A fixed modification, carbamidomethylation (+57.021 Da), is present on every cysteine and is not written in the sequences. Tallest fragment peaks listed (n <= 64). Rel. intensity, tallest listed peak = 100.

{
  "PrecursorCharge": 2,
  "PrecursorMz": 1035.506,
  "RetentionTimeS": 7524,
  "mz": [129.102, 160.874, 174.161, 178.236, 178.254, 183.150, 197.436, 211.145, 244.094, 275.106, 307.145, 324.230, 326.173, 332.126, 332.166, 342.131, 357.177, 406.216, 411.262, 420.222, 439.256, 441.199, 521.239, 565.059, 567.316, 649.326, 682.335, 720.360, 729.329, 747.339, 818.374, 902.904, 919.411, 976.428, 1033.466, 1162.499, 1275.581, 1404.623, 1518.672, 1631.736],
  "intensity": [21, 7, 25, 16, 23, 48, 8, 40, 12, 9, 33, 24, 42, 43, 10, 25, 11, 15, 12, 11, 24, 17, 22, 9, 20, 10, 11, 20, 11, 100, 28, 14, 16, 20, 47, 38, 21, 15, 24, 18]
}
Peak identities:
y2 +CK 307.15
y3 +V 406.22
y4 +D 521.24
y6 +PE 747.34
y7 +A 818.37
y8 +T 919.41
y9 +G 976.43
y10 +G 1033.47
y11 +E 1162.50
y12 +L 1275.58
y13 +E 1404.62
y14 +N 1518.67
y15 +I 1631.74
b3 +LDP 326.17
b4 +I 439.26
y1-H2O 129.10
y6-H2O 729.33
a4 411.26
internal-PI-CO 183.15
internal-PI 211.15
internal-NE 244.09
internal-PII 324.23
internal-PED 342.13
internal-INE 357.18
internal-PEDV 441.20
internal-PIINE 567.32
First choice: LDPIINELEGGTAPEDVCK (confidence 98%)
Modifications: only the fixed ones
Elemental formula: C88H144N22O33S
Matched intensity: 77%
Bond coverage: 14 of 18
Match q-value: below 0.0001
Precursor neutral mass: 2068.997 Da
Residues whose order the peaks leave open: L1-P3, P14-E15, C18-K19

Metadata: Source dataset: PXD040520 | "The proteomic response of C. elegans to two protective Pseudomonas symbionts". The sample was sourced from Caenorhabditis elegans. Sample conditions: material: whole body; genotype: wild type; treatment: Escherichia coli OP50 (control); time: 12 h post L4 (young adult); medium: peptone-free medium plates. Protease: trypsin. Run on Orbitrap Fusion Lumos, fragmented with HCD.